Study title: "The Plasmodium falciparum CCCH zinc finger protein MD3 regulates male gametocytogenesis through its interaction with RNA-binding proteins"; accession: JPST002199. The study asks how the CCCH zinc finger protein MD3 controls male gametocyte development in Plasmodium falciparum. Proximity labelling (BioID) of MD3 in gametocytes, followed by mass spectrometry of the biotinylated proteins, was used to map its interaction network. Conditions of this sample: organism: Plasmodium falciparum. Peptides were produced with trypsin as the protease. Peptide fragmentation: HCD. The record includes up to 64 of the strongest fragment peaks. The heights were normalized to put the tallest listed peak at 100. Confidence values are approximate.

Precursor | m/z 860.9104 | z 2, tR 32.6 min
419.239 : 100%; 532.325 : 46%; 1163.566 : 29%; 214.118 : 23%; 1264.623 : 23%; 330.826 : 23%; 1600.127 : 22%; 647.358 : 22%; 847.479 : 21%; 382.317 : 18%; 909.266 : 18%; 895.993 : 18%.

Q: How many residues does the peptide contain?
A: A total of 15 residues.

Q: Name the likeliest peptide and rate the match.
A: VNENTDNSSIDIPFR
P(correct): 99%

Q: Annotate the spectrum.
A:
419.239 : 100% [y3]; 532.325 : 46% [y4]; 1163.566 : 29% [y10]; 214.118 : 23% [b2]; 1264.623 : 23% [y11]; 330.826 : 23% [none]; 1600.127 : 22% [none]; 647.358 : 22% [y5]; 847.479 : 21% [y7]; 382.317 : 18% [none]; 909.266 : 18% [none]; 895.993 : 18% [none].